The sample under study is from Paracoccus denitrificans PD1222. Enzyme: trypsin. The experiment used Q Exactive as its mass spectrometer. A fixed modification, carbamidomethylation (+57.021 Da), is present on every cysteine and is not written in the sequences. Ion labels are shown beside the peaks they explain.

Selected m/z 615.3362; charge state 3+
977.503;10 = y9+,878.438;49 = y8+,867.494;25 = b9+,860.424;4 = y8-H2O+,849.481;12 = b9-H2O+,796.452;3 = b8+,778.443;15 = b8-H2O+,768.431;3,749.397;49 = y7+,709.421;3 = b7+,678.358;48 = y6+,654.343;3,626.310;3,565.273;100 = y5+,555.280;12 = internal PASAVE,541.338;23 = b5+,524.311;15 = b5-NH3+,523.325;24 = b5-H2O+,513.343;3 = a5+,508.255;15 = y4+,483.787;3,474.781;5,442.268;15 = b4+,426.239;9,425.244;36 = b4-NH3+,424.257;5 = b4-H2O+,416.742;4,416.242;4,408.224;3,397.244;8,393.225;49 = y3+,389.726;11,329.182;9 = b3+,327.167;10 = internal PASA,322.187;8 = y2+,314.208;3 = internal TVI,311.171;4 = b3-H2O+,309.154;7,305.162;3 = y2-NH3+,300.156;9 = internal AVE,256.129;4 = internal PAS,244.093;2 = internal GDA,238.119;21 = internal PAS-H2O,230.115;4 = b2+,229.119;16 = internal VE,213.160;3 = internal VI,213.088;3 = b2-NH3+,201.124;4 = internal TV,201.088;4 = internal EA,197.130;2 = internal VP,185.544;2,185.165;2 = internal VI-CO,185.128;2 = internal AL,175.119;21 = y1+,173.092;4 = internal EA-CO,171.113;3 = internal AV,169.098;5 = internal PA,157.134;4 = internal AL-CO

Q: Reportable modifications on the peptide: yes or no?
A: No, nothing to report.

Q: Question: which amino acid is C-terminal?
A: R = arginine.

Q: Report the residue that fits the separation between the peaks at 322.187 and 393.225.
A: The gap comes to 71.038. The residue that fits is alanine (A), residue mass 71.037.

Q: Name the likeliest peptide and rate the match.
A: QTVIVPASAVEALGDAFR
Confidence: 99%
Runners-up: none

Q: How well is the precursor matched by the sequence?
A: m/z (calc) = 615.3353; error = +1.5 ppm.

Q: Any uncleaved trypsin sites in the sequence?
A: There are none.

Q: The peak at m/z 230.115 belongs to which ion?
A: The peak at m/z 230.115 belongs to b2+, i.e. the first 2 residues (QT), charge 1+.